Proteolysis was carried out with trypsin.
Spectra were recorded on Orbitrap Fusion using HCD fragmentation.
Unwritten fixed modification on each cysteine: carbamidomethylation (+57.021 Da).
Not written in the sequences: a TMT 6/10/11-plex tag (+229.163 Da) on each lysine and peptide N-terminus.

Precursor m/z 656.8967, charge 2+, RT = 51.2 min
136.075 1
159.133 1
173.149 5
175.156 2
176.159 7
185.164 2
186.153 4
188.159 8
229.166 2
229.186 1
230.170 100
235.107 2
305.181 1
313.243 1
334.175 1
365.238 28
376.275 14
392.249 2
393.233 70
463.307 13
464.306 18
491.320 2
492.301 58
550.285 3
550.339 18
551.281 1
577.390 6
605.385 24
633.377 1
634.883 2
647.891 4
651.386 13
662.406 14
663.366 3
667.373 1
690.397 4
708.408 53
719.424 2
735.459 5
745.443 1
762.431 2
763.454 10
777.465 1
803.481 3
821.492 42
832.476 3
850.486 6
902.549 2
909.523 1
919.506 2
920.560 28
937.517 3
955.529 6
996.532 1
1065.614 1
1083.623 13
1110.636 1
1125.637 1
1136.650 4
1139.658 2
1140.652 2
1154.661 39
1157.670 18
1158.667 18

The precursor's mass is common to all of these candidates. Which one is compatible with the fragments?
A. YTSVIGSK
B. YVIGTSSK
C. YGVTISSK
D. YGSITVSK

B; YVIGTSSK.

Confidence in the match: 99%
Peak annotations: 136.08 Y immonium; 230.17 tag ion; 365.24 a1; 376.28 y1; 393.23 b1; 463.31 y2; 464.31 a2; 492.30 b2; 550.34 y3; 577.39 a3; 605.39 b3; 633.38 y4-H2O; 647.89 prec-H2O(2+); 651.39 y4; 662.41 b4; 690.40 y5-H2O; 708.41 y5; 735.46 a5; 745.44 b5-H2O; 763.45 b5; 803.48 y6-H2O; 821.49 y6; 832.48 b6-H2O; 850.49 b6; 902.55 y7-H2O; 909.52 a7; 919.51 b7-H2O; 920.56 y7; 937.52 b7